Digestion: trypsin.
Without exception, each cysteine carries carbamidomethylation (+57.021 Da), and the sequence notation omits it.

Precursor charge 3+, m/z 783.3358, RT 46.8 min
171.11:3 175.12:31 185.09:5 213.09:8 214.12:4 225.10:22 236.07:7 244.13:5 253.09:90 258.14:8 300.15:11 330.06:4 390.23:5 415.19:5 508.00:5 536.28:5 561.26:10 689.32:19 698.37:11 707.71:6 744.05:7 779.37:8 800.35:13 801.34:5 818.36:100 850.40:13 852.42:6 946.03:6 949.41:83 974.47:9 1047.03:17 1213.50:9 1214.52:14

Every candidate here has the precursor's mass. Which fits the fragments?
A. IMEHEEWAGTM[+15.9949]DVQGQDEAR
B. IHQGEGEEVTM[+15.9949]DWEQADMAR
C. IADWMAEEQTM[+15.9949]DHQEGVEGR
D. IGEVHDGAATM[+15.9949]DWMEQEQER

IGEVHDGAATM[+15.9949]DWMEQEQER, option D. The b and y ion matches total 1 for A, 1 for B, 2 for C and 11 for D.

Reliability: high
Explained peaks: y1 (175.12); y4 (561.26); y5 (689.32); y6 (818.36); y7 (949.41); b2 (171.11); b3 (300.15); b5 (536.28); b8 (779.37); b9 (850.40); b12 (1213.50); y3-17 (415.19); y6-18 (800.35); y6-17 (801.34); internal HD-28 (225.10); internal AAT (244.13); internal HD (253.09)